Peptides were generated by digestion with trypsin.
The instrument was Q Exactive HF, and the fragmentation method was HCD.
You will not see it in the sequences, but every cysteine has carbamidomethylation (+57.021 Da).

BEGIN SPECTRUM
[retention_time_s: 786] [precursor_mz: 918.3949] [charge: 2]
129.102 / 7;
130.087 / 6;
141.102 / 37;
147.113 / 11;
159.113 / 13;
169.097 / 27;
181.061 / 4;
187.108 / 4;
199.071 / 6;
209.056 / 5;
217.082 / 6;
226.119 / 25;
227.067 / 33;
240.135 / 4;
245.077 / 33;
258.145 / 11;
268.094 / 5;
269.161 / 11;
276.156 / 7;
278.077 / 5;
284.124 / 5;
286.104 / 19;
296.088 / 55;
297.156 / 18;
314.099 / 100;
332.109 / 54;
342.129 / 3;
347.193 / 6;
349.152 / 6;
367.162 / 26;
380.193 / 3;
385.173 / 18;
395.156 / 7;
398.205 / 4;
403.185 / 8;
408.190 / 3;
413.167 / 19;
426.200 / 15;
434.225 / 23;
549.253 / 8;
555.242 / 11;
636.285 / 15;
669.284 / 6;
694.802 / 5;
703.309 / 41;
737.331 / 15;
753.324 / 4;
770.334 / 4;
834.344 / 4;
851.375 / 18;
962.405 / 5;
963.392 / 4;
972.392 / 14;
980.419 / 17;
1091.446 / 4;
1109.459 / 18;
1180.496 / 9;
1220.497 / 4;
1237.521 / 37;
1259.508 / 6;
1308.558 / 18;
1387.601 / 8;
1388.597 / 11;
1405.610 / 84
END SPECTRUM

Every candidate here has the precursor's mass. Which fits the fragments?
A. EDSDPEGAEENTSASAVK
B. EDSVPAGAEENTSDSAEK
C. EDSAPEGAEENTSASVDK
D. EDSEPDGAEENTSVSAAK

Selected: B, EDSVPAGAEENTSDSAEK.

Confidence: 0.99
Marked peaks: 147.11 [y1], 276.16 [y2], 347.19 [y3], 434.23 [y4], 549.25 [y5], 636.29 [y6], 737.33 [y7], 851.38 [y8], 980.42 [y9], 1109.46 [y10], 1180.50 [y11], 1237.52 [y12], 1308.56 [y13], 1405.61 [y14], 703.31 [y14^2], 245.08 [b2], 332.11 [b3], 129.10 [y1-H2O], 130.09 [y1-NH3], 258.15 [y2-H2O], 834.34 [y8-NH3], 962.41 [y9-H2O], 963.39 [y9-NH3], 1091.45 [y10-H2O], 1220.50 [y12-NH3], 1387.60 [y14-H2O], 694.80 [y14-NH3^2], 227.07 [b2-H2O], 314.10 [b3-H2O], 413.17 [b4-H2O], 217.08 [a2], 141.10 [internal PA-CO], 159.11 [internal SV-CO], 169.10 [internal PA], 187.11 [internal SV], 226.12 [internal PAG], 297.16 [internal PAGA], 426.20 [internal PAGAE], 555.24 [internal PAGAEE], 1388.60 [y14-H2O iso1]